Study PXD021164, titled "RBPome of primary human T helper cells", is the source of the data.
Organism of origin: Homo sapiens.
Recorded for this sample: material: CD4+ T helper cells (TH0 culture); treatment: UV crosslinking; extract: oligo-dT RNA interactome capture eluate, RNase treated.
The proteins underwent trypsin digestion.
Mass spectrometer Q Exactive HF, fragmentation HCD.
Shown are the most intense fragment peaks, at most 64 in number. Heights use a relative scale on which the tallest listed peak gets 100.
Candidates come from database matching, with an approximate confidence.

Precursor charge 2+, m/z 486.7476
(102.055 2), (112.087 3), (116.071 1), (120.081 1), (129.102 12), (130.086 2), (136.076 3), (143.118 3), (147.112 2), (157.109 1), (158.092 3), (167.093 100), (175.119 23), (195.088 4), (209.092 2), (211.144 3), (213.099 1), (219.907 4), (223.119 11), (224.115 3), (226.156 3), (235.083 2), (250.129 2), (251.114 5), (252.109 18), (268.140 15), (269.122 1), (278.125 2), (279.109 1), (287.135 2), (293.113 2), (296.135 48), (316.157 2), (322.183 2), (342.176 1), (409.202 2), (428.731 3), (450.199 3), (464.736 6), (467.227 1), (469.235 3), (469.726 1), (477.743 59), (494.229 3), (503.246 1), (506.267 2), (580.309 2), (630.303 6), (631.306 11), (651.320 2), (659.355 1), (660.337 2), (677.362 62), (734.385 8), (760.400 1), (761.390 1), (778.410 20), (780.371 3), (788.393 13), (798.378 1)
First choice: H(+57.02)TPLYER
Estimated probability: 80%
Alternatives: (+57.02)-HTPLYER, 10%
Assignments for the leading candidate:
mz,ion
102.055,Imm-E
112.087,Imm-R-NH3
136.076,Imm-Y
157.109,y1-H2O
158.092,y1-NH3
167.093,a1
175.119,y1
211.144,internal PL
268.140,a2
278.125,b2-H2O
287.135,y2-NH3
293.113,internal YE
296.135,b2
450.199,y3-NH3
467.227,y3
477.743,parent-H2O^2
503.246,internal PLYE
506.267,b4
580.309,y4
651.320,b5-H2O
659.355,y5-H2O
660.337,y5-NH3
677.362,y5
760.400,y6-H2O
761.390,y6-NH3
778.410,y6
780.371,b6-H2O
798.378,b6